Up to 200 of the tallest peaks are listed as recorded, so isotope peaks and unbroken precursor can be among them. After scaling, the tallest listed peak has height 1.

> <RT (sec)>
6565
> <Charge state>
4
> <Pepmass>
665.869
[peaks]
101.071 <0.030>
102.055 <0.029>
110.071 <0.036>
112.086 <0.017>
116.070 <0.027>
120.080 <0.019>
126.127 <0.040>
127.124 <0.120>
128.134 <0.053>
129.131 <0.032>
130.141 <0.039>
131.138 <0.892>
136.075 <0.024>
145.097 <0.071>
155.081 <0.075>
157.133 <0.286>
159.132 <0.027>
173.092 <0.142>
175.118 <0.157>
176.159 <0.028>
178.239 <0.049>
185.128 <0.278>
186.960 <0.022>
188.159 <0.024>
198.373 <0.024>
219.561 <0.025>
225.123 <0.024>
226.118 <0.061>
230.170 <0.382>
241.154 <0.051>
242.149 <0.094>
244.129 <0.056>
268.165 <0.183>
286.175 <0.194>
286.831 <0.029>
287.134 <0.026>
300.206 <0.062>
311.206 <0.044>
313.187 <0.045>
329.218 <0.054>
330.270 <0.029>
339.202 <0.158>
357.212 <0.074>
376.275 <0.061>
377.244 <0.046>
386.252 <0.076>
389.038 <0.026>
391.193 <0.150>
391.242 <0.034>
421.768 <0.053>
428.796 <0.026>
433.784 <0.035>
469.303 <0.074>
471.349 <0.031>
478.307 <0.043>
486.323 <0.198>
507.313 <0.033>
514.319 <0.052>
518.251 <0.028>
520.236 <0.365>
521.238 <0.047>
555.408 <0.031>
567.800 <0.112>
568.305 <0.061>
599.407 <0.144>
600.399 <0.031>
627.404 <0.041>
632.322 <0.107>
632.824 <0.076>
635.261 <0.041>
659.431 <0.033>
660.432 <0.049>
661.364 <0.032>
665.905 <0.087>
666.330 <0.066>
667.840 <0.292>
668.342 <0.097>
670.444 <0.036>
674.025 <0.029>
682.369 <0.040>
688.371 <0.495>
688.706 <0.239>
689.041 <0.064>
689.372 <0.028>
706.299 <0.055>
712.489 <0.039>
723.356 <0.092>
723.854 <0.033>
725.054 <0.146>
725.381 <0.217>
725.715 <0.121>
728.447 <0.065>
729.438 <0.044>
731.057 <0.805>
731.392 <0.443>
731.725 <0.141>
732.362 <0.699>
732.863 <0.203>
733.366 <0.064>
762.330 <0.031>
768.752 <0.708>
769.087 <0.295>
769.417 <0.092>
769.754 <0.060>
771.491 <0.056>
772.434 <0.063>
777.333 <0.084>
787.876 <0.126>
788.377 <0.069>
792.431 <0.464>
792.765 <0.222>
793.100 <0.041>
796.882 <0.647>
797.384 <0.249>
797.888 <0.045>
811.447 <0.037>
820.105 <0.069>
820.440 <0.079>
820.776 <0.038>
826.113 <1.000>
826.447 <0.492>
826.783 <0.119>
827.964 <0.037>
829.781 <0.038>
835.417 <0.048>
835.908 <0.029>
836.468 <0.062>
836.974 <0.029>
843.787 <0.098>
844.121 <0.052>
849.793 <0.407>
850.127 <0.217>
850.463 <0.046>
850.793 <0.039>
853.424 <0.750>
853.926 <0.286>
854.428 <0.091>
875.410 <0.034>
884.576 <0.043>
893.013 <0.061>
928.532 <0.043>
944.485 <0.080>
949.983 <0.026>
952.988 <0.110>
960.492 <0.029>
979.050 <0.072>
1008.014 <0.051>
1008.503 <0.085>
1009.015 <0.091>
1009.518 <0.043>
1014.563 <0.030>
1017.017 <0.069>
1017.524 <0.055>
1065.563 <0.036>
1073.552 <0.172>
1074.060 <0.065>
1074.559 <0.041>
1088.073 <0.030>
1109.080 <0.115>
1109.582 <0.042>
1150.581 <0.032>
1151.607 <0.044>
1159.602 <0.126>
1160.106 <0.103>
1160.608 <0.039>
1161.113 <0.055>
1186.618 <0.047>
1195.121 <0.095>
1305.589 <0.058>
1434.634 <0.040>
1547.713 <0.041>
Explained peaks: imm Q (101.071) | imm E (102.055) | imm R-NH3 (112.086) | reporter ion (126.127) | reporter ion (127.124) | reporter ion (128.134) | reporter ion (129.131) | reporter ion (130.141) | reporter ion (131.138) | internal AT-CO (145.097) | internal AT-H2O (155.081) | a2 (157.133) | internal AT (173.092) | y1 (175.118) | b2 (185.128) | internal ATA-H2O (226.118) | tag ion (230.170) | internal LQ (242.149) | internal ATA (244.129) | b3-H2O (268.165) | b3 (286.175) | y2-NH3 (287.134) | internal ALQ (313.187) | a4 (329.218) | b4-H2O (339.202) | b4 (357.212) | y3 (391.193) | b7-H2O^2+ (469.303) | internal K[TMT6plex]L (471.349) | b7^2+ (478.307) | internal QK[TMT6plex] (486.323) | y4 (520.236) | y4 isotope (521.238) | y8^2+ (567.800) | y8^2+ isotope (568.305) | internal LQK[TMT6plex] (599.407) | y9^2+ (632.322) | y9^2+ isotope (632.824) | y5 (635.261) | precursor-H2O^4+ (661.364) | y10^2+ (667.840) | y10^2+ isotope (668.342) | internal ALQK[TMT6plex] (670.444) | y14^3+ (688.371) | y14^3+ isotope (688.706) | y14^3+ 2nd isotope (689.041) | y14^3+ 3rd isotope (689.372) | y6 (706.299) | internal LQK[TMT6plex]L (712.489) | y11-H2O^2+ (723.356) | y11-H2O^2+ isotope (723.854) | internal QK[TMT6plex]LE (728.447) | internal K[TMT6plex]LEE (729.438) | y15^3+ (731.057) | y15^3+ isotope (731.392) | y15^3+ 2nd isotope (731.725) | y11^2+ (732.362) | y11^2+ isotope (732.863) | y11^2+ 2nd isotope (733.366) | y16^3+ (768.752) | y16^3+ isotope (769.087) | y16^3+ 2nd isotope (769.417) | y16^3+ 3rd isotope (769.754) | y7 (777.333) | y12-H2O^2+ (787.876) | y12-H2O^2+ isotope (788.377) | y17^3+ (792.431) | y17^3+ isotope (792.765) | y17^3+ 2nd isotope (793.100) | y12^2+ (796.882) | y12^2+ isotope (797.384) | y12^2+ 2nd isotope (797.888) | y18^3+ (826.113) | y18^3+ isotope (826.447) | y18^3+ 2nd isotope (826.783) | y19^3+ (849.793) | y19^3+ isotope (850.127) | y19^3+ 2nd isotope (850.463) | y19^3+ 3rd isotope (850.793) | y13^2+ (853.424) | y13^2+ isotope (853.926) | y13^2+ 2nd isotope (854.428)
Candidate peptides:
1) LATALQK[TMT6plex]LEEAEK[TMT6plex]AADESER (99%)
Chemical formula: C108[13C]8H196N28[15N]2O40
Monoisotopic mass: 2659.4434 Da
Matched intensity: 77%
Backbone bonds with an ion: 18 of 19
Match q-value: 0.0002
Residues the ladder does not order: S18-E19

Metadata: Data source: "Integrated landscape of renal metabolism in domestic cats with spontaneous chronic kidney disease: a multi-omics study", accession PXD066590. Origin (species): Felis catus. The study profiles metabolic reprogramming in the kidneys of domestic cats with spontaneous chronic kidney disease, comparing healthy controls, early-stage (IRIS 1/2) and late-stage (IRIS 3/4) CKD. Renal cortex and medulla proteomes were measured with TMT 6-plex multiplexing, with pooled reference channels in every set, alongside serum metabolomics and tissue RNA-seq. Sample conditions: material: kidney cortex. Cleavage enzyme: trypsin. Run on Orbitrap Fusion Lumos.